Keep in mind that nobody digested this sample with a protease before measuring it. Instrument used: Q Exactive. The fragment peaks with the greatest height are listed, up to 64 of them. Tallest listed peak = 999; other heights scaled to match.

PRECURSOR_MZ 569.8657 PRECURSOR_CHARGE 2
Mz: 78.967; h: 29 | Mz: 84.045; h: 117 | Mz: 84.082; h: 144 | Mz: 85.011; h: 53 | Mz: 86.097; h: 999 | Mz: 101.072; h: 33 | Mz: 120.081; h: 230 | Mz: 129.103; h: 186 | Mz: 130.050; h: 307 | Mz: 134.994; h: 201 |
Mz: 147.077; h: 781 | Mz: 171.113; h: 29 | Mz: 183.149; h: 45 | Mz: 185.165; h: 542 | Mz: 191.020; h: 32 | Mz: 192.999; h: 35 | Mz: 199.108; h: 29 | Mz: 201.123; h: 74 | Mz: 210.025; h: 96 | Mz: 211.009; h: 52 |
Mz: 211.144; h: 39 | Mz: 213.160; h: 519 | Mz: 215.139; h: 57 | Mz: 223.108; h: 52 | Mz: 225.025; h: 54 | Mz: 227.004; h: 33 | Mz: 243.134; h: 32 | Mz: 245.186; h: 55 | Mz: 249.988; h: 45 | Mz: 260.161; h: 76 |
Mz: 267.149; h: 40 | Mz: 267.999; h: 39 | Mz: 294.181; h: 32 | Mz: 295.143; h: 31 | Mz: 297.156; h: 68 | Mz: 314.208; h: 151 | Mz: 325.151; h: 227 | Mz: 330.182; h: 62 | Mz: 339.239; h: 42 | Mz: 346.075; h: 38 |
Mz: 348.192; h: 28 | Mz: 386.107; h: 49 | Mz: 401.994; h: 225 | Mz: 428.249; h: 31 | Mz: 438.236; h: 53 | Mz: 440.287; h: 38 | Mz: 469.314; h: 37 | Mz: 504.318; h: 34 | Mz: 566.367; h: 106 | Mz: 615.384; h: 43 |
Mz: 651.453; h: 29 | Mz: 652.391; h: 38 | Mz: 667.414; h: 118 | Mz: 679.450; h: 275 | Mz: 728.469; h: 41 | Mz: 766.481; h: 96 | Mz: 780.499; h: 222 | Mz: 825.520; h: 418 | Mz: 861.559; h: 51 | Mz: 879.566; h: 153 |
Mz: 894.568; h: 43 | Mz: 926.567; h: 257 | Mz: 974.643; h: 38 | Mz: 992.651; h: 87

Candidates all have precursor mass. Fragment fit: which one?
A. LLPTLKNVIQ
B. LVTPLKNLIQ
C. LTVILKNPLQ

B

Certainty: 99%
Fragment matches: 84.045 (Imm-Q-NH3), 84.082 (Imm-K-NH3), 86.097 (Imm-L/I), 101.072 (Imm-Q), 130.050 (y1-NH3+), 147.077 (y1+), 171.113 (int TP-CO), 183.149 (int PL-CO), 185.165 (a2+), 199.108 (int TP), 201.123 (int VT), 211.144 (int PL), 213.160 (b2+), 243.134 (y2-NH3+), 260.161 (y2+), 314.208 (b3+), 339.239 (int PLK), 440.287 (b8++), 469.314 (int LKNL), 504.318 (y9-H2O++), 566.367 (int PLKNL), 615.384 (y5+), 679.450 (int PLKNLI), 728.469 (y6+), 766.481 (b7+), 825.520 (y7+), 861.559 (b8-H2O+), 879.566 (b8+), 926.567 (y8+), 974.643 (b9-H2O+), 992.651 (b9+)